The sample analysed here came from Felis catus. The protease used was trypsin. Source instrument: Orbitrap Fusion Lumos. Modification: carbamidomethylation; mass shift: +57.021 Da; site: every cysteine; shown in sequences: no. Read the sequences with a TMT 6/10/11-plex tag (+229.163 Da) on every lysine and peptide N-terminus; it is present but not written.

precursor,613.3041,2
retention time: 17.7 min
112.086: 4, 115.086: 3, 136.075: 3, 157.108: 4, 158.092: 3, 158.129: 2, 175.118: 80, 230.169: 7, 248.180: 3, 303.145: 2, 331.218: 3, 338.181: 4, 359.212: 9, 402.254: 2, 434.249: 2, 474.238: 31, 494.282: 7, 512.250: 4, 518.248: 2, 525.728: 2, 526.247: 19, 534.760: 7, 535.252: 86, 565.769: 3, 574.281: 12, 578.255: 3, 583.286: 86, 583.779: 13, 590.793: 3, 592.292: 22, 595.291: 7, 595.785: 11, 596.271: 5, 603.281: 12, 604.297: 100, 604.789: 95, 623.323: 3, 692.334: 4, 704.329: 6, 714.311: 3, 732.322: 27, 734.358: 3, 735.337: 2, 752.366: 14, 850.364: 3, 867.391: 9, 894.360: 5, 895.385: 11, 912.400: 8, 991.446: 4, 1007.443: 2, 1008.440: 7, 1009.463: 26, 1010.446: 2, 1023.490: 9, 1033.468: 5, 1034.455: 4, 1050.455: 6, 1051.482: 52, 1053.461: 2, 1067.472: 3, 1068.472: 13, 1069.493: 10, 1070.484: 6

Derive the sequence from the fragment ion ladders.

A precursor at m/z 613.3041 with charge 2+ means a neutral mass of 1224.594 Da.

Start at 19.018 (water plus a proton) and follow the y series from the C-terminus:
y1 175.118: +156.100 = R
y2 331.218: +156.100 = R
y3 494.282: +163.064 = Y
y4 623.323: +129.041 = E
y5 752.366: +129.043 = E
y6 867.391: +115.025 = D
Delta mass, final y ion to intact peptide (MH+): 358.21 = E with the terminal +229.16

b series, reading in from the N-terminus, initial value a proton (1.007):
b1 359.212: +358.205 = E with the terminal +229.16
b2 474.238: +115.026 = D
b3 603.281: +129.043 = E
b4 732.322: +129.041 = E
b5 895.385: +163.063 = Y
b6 1051.482: +156.097 = R
(MH+ - H2O) less the final b ion: 156.11 = R

Matched to EDEEYRR, 1224.594 Da calc.

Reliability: 99%
Peak labels: [(175.118, "y1"), (331.218, "y2"), (494.282, "y3"), (623.323, "y4"), (752.366, "y5"), (867.391, "y6"), (359.212, "b1"), (474.238, "b2"), (603.281, "b3"), (732.322, "b4"), (895.385, "b5"), (1051.482, "b6"), (526.247, "b6^2"), (157.108, "y1-18"), (158.092, "y1-17"), (734.358, "y5-18"), (735.337, "y5-17"), (850.364, "y6-17"), (714.311, "b4-18"), (1033.468, "b6-18"), (1034.455, "b6-17"), (704.329, "a4"), (1023.490, "a6"), (604.297, "precursor-18^2"), (604.789, "precursor-17^2"), (578.255, "int(EEYR)"), (112.086, "R-17 immonium"), (136.075, "Y immonium"), (230.169, "tag ion")]